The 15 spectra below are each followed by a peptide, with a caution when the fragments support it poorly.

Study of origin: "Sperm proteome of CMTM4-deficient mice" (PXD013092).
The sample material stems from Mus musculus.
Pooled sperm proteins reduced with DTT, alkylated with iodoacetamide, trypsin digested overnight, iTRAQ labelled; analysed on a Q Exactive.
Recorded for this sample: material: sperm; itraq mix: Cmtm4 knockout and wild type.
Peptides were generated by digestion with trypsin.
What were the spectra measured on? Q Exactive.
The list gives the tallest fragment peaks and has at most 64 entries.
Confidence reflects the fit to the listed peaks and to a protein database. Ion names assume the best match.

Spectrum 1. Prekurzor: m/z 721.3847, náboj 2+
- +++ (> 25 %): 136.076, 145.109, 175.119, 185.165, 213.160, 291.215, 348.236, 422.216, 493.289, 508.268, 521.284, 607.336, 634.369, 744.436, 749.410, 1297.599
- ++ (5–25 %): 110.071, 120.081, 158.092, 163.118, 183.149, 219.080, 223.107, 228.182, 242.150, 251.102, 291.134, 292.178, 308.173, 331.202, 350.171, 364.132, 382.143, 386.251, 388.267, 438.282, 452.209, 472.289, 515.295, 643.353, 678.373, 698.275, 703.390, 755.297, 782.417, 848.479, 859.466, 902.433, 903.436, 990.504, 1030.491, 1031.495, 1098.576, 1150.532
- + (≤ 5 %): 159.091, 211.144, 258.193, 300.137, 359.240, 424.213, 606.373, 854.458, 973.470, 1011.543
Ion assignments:
  291.215 y1
  348.236 y2
  508.268 y3
  607.336 y4
  678.373 y5
  749.410 y6
  848.479 y7
  1011.543 y8
  1098.576 y9
  213.160 b2
  185.165 a2
  242.150 int. VAA
  350.171 int. SYV
  364.132 int. MSY-H2O
  382.143 int. MSY
  136.076 immonium Y
  145.109 whole tag
Candidate peptides:
1. LVMSYVAAVC[Carbamidomethyl]GK[iTRAQ4plex], 99%

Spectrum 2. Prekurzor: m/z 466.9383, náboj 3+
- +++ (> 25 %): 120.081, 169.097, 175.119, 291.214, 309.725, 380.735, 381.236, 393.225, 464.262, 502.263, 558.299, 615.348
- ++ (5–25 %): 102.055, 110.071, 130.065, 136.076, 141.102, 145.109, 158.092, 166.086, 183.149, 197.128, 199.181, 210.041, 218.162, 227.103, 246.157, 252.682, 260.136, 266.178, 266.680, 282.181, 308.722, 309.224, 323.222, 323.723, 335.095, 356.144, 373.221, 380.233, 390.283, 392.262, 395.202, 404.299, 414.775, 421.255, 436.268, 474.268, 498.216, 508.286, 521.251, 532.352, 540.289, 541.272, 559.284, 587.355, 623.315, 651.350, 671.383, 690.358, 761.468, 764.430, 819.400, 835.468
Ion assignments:
  175.119 y1
  558.299 y5
  671.383 y6
  260.136 b1
  373.221 b2
  502.263 b3
  615.348 b4
  158.092 y1-NH3
  540.289 y5-H2O
  541.272 y5-NH3
  474.268 a3
  587.355 a4
  102.055 immonium E
  145.109 whole tag
Candidate peptides:
1. [iTRAQ4plex]-DLELLIQT[Dehydrated]ATR, 45%
2. [iTRAQ4plex]-DLELLIQTAT[Dehydrated]R, 45%
Same sequence; the site is what is uncertain.

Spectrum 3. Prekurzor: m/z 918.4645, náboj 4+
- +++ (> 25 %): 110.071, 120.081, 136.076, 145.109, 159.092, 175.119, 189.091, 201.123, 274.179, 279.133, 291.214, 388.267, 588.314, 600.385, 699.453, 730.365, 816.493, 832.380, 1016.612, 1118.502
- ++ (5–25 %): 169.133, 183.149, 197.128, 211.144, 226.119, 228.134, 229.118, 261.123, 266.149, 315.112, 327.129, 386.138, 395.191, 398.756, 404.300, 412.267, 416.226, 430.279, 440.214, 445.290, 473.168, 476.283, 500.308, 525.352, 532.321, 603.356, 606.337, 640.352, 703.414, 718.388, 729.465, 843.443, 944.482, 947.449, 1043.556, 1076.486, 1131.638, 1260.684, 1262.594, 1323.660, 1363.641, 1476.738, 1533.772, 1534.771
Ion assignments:
  175.119 y1
  640.352 y6
  947.449 y8
  1076.486 y9
  1262.594 y11
  1363.641 y12
  1476.738 y13
  430.279 b3
  600.385 b5
  699.453 b6
  412.267 b3-H2O
  525.352 b4-H2O
  226.119 int. GPA
  315.112 int. PC[Carbamidomethyl]G
  110.071 immonium H
  120.081 immonium F
  145.109 whole tag
Candidate peptides:
1. [iTRAQ4plex]-VVSIGVPVSELLDDPC[Carbamidomethyl]GPAGSLTSVEFC[Carbamidomethyl]GGTHLR at M+1, 90%

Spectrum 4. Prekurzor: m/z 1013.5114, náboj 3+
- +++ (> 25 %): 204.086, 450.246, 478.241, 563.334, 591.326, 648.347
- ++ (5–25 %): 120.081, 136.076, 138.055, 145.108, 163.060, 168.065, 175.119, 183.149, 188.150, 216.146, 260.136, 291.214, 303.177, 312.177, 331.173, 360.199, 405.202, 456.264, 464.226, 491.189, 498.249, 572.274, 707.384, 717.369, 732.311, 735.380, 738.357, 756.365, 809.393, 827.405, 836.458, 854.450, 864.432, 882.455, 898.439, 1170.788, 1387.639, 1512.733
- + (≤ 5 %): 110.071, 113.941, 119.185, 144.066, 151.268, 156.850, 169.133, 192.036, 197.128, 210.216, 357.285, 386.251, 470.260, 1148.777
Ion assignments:
  175.119 y1
  303.177 y2
  360.199 y3
  572.274 y5
  732.311 y6
  1387.639 y12
  756.365 b5
  827.405 b6
  898.439 b7
  738.357 b5-H2O
  809.393 b6-H2O
  120.081 immonium F
  136.076 immonium Y
  145.108 whole tag
Candidate peptides:
1. [iTRAQ4plex]-EAFYTAAPLTSAGILPVMQSLC[Carbamidomethyl]PDGQR at M+1, 90%

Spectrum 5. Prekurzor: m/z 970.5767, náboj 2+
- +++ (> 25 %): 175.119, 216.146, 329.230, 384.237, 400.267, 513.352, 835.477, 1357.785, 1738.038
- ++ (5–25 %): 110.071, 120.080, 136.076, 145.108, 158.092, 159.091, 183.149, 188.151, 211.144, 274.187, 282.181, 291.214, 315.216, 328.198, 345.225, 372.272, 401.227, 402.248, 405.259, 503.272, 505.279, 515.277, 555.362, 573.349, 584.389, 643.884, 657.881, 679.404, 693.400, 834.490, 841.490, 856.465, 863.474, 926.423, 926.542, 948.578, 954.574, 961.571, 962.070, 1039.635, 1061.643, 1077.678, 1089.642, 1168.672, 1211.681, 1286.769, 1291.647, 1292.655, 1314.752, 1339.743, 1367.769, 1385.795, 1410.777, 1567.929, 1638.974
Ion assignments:
  175.119 y1
  274.187 y2
  345.225 y3
  555.362 y5
  1077.678 y10
  216.146 b1
  329.230 b2
  400.267 b3
  513.352 b4
  584.389 b5
  863.474 b7
  1089.642 b9
  1314.752 b11
  1385.795 b12
  158.092 y1-NH3
  328.198 y3-NH3
  834.490 y8-NH3
  1211.681 y11-NH3
  1339.743 y12-NH3
  1410.777 y13-NH3
  1168.672 b10-H2O
  1367.769 b12-H2O
  188.151 a1
  372.272 a3
  835.477 a7
  1061.643 a9
  1357.785 a12
  961.571 prec-H2O(2+)
  962.070 prec-NH3(2+)
  183.149 int. LP-CO
  211.144 int. LP
  282.181 int. API
  145.108 whole tag
Candidate peptides:
1. [iTRAQ4plex]-ALALAQEILPQAPIAVR + a sodium ion in place of a proton (+21.982 Da) (site open), 90%

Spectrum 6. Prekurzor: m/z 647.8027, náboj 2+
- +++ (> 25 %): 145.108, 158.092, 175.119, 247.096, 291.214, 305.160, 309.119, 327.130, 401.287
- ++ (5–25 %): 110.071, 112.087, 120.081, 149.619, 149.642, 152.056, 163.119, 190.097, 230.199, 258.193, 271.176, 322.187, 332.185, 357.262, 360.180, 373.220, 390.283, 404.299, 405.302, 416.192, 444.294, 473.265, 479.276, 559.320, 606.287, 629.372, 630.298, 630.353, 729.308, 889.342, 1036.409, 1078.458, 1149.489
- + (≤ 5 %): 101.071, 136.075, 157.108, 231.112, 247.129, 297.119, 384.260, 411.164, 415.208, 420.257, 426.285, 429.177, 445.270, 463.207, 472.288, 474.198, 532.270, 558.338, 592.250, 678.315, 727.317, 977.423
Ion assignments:
  175.119 y1
  463.207 y3
  592.250 y4
  729.308 y5
  889.342 y6
  1036.409 y7
  258.193 b1
  157.108 y1-H2O
  158.092 y1-NH3
  230.199 a1
  101.071 immonium Q
  110.071 immonium H
  112.087 immonium R-NH3
  120.081 immonium F
  145.108 whole tag
Candidate peptides:
1. [iTRAQ4plex]-LFC[Carbamidomethyl]HEC[Carbamidomethyl]QR at M+1, 99%

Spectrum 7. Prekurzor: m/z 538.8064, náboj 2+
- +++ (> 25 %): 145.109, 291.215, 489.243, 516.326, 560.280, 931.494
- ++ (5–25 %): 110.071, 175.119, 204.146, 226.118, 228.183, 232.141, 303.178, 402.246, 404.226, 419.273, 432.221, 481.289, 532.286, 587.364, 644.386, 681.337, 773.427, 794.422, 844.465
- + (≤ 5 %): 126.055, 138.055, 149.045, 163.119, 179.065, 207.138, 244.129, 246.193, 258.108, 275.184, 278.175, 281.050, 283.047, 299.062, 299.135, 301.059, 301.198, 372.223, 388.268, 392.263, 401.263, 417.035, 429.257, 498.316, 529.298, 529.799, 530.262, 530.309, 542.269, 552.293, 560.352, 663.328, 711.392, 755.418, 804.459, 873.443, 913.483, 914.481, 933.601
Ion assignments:
  291.215 y1
  419.273 y2
  516.326 y3
  587.364 y4
  644.386 y5
  773.427 y6
  844.465 y7
  232.141 b1
  303.178 b2
  432.221 b3
  489.243 b4
  560.280 b5
  401.263 y2-H2O
  402.246 y2-NH3
  498.316 y3-H2O
  755.418 y6-H2O
  542.269 b5-H2O
  204.146 a1
  275.184 a2
  404.226 a3
  532.286 a5
  529.298 prec-H2O(2+)
  226.118 int. PQ
  258.108 int. AEG
  145.109 whole tag
  529.799 prec-H2O(2+) 13C
Candidate peptides:
1. [iTRAQ4plex]-SAEGAPQK[iTRAQ4plex] at M+1, 99%

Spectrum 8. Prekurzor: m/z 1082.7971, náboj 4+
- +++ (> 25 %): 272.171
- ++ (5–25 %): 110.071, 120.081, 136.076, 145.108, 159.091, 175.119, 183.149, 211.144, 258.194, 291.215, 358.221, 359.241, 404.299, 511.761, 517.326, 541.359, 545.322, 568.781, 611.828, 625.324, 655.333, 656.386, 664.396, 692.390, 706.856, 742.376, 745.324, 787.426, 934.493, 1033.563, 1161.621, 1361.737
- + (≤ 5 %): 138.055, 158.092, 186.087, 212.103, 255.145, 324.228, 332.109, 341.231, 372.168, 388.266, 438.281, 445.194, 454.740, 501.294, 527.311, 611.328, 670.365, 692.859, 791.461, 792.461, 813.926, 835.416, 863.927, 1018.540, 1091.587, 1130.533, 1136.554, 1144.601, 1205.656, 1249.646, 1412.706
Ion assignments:
  291.215 y1
  404.299 y2
  541.359 y3
  656.386 y4
  787.426 y5
  934.493 y6
  1033.563 y7
  1161.621 y8
  1361.737 y10
  358.221 b2
  670.365 b5
  454.740 b7(2+)
  511.761 b8(2+)
  1136.554 b9
  568.781 b9(2+)
  1249.646 b10
  625.324 b10(2+)
  1412.706 b11
  706.856 b11(2+)
  742.376 b12(2+)
  835.416 b13(2+)
  863.927 b14(2+)
  1144.601 y8-NH3
  158.092 int. GQ-CO
  183.149 int. PI-CO
  186.087 int. GQ
  211.144 int. PI
  212.103 int. NP
  324.228 int. PIL
  332.109 int. TDD
  372.168 int. WGQ
  445.194 int. LTDD
  655.333 int. PILTDD
  110.071 immonium H
  120.081 immonium F
  136.076 immonium Y
  159.091 immonium W
  145.108 whole tag
Candidate peptides:
1. [iTRAQ4plex]-VNPSQTHNNLYAWGQETGAPILTDDVSLQVFMDHLK[iTRAQ4plex] at M+1, 98%

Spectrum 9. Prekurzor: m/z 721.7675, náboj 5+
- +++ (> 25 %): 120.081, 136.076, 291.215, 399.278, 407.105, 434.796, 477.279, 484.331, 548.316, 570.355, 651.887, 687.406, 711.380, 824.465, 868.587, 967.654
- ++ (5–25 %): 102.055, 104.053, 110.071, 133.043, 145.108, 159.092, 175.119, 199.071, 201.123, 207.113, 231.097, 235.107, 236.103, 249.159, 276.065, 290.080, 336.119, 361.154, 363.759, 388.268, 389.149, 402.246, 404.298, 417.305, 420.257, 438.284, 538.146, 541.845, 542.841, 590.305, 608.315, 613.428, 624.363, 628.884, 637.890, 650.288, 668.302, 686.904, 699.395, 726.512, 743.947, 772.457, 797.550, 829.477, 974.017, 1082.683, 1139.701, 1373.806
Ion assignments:
  291.215 y1
  420.257 y2
  477.279 y3
  548.316 y4
  711.380 y5
  824.465 y6
  417.305 b1
  613.428 b3
  726.512 b4
  363.759 b4(2+)
  797.550 b5
  399.278 b5(2+)
  868.587 b6
  434.796 b6(2+)
  967.654 b7
  484.331 b7(2+)
  1082.683 b8
  541.845 b8(2+)
  1139.701 b9
  570.355 b9(2+)
  651.887 b10(2+)
  1373.806 b11
  687.406 b11(2+)
  743.947 b12(2+)
  772.457 b13(2+)
  829.477 b15(2+)
  974.017 b17(2+)
  402.246 y2-H2O
  207.113 int. YA-CO
  235.107 int. YA
  276.065 int. C[Carbamidomethyl]D
  290.080 int. C[Carbamidomethyl]E
  336.119 int. N[Deamidated]GY
  389.149 int. C[Carbamidomethyl]DI
  407.105 int. MC[Carbamidomethyl]D
  538.146 int. MMC[Carbamidomethyl]D
  102.055 immonium E
  104.053 immonium M
  133.043 immonium C(cam)
  136.076 immonium Y
  145.108 whole tag
Candidate peptides:
1. [iTRAQ4plex]-K[iTRAQ4plex]PVIAAVN[Deamidated]GYALGGGC[Carbamidomethyl]ELAMMC[Carbamidomethyl]DIIYAGEK[iTRAQ4plex], 99%

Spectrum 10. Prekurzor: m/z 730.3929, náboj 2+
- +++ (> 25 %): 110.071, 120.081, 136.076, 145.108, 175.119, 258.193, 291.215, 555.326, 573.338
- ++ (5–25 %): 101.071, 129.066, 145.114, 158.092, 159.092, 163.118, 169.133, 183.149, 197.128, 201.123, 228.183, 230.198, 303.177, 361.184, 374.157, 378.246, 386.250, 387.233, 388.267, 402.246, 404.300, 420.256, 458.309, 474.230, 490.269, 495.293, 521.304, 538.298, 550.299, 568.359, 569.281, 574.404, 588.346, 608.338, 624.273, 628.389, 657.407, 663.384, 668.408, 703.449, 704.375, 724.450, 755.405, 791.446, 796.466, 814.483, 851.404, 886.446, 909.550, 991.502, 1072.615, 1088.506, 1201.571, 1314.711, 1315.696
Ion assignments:
  291.215 y1
  420.256 y2
  521.304 y3
  608.338 y4
  755.405 y5
  886.446 y6
  1088.506 y8
  258.193 b1
  458.309 b3
  573.338 b4
  704.375 b5
  402.246 y2-H2O
  555.326 b4-H2O
  230.198 a1
  120.081 immonium F
  145.108 whole tag
Candidate peptides:
1. [iTRAQ4plex]-ILSDMFSTEK[iTRAQ4plex] at M+1, 99%

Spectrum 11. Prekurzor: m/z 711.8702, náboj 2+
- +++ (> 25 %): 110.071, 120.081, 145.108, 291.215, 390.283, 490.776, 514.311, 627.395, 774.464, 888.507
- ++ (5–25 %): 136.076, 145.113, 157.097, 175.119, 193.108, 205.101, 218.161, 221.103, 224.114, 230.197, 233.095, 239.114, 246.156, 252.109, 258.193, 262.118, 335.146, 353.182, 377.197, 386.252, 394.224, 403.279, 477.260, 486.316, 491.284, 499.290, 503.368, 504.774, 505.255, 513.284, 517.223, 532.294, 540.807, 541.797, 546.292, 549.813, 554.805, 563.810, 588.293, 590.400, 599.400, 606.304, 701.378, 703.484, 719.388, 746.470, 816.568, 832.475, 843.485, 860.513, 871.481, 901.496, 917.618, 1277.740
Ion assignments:
  258.193 b1
  386.252 b2
  514.311 b3
  627.395 b4
  774.464 b5
  888.507 b6
  513.284 b7(2+)
  563.810 b8(2+)
  517.223 y4-H2O
  871.481 b6-NH3
  504.774 b7-NH3(2+)
  554.805 b8-H2O(2+)
  230.197 a1
  486.316 a3
  599.400 a4
  746.470 a5
  860.513 a6
  205.101 int. TM-CO
  221.103 int. HT-H2O
  224.114 int. NH-CO
  233.095 int. TM
  239.114 int. HT
  252.109 int. NH
  262.118 int. FN
  110.071 immonium H
  120.081 immonium F
  145.108 whole tag
Candidate peptides:
1. [iTRAQ4plex]-LQQLFNHTMF, 99%

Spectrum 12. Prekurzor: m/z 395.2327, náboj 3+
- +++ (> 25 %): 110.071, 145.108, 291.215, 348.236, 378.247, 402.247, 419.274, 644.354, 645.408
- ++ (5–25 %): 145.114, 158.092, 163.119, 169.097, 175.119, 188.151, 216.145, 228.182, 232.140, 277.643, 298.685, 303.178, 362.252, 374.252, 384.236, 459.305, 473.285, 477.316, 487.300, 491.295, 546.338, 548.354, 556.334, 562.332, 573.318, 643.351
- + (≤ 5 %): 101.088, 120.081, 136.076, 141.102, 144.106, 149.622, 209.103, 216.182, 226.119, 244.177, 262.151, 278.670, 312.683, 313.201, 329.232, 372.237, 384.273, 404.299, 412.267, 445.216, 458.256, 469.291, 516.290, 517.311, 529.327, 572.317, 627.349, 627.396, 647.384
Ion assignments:
  291.215 y1
  348.236 y2
  419.274 y3
  556.334 y4
  278.670 y4(2+)
  216.145 b1
  303.178 b2
  402.247 b3
  384.236 b3-H2O
  188.151 a1
  374.252 a3
  110.071 immonium H
  145.108 whole tag
Candidate peptides:
1. [iTRAQ4plex]-ASVPQHAGK[iTRAQ4plex] at M+1, 99%

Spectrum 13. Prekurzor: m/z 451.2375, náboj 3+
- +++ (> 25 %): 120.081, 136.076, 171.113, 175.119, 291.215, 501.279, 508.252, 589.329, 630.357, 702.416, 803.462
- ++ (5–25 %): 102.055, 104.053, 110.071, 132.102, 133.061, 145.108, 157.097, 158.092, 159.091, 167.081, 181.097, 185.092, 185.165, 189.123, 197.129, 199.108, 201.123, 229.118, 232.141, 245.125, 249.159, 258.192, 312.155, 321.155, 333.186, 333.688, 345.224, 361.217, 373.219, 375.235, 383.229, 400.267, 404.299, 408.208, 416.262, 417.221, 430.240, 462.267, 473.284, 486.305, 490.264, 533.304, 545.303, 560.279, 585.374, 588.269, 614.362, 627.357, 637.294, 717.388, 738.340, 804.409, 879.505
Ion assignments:
  175.119 y1
  508.252 y4
  637.294 y5
  738.340 y6
  258.192 b1
  373.219 b2
  430.240 b3
  501.279 b4
  614.362 b5
  158.092 y1-NH3
  345.224 a2
  473.284 a4
  102.055 immonium E
  120.081 immonium F
  145.108 whole tag
Candidate peptides:
1. [iTRAQ4plex]-LN[Deamidated]GAITEGFER, 99%

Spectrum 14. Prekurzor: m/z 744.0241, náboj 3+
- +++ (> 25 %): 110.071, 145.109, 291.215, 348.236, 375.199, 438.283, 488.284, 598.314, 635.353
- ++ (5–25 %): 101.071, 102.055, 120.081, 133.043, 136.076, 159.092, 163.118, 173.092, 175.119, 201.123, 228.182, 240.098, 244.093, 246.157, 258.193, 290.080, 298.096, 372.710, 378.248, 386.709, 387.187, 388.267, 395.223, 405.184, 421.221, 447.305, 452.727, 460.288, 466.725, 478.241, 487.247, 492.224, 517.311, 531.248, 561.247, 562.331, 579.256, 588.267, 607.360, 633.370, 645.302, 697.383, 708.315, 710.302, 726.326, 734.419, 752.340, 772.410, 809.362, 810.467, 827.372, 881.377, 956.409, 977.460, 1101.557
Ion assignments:
  291.215 y1
  438.283 y2
  598.314 y3
  697.383 y4
  810.467 y5
  246.157 b1
  375.199 b2
  488.284 b3
  635.353 b4
  772.410 b5
  386.709 b5(2+)
  466.725 b6(2+)
  531.248 b7(2+)
  588.267 b8(2+)
  710.302 b10(2+)
  579.256 b8-H2O(2+)
  460.288 a3
  607.360 a4
  244.093 int. EN
  290.080 int. C[Carbamidomethyl]E
  298.096 int. HC[Carbamidomethyl]
  102.055 immonium E
  110.071 immonium H
  120.081 immonium F
  133.043 immonium C(cam)
  145.109 whole tag
Candidate peptides:
1. [iTRAQ4plex]-TELFHC[Carbamidomethyl]ENEDLVC[Carbamidomethyl]FK[iTRAQ4plex] at M+1, 99%

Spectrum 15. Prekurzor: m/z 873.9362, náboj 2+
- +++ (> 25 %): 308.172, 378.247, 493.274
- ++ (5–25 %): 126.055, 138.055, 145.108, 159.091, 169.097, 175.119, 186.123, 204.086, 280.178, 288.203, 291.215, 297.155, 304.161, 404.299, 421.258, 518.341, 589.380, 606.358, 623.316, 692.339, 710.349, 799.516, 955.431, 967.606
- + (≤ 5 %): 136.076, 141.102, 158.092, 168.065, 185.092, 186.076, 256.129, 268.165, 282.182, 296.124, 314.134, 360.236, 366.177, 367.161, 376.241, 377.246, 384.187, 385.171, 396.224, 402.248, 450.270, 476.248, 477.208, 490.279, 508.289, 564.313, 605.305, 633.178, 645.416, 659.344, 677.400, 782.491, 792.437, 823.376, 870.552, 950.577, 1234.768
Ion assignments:
  291.215 y1
  378.247 y2
  493.274 y3
  606.358 y4
  792.437 y5
  308.172 b1
  421.258 b2
  508.289 b3
  623.316 b4
  710.349 b5
  955.431 b7
  360.236 y2-H2O
  476.248 y3-NH3
  490.279 b3-H2O
  605.305 b4-H2O
  692.339 b5-H2O
  823.376 b6-H2O
  280.178 a1
  136.076 immonium Y
  159.091 immonium W
  145.108 whole tag
Candidate peptides:
1. [iTRAQ4plex]-YISDSMNWLN[Deamidated]SK[iTRAQ4plex], 99%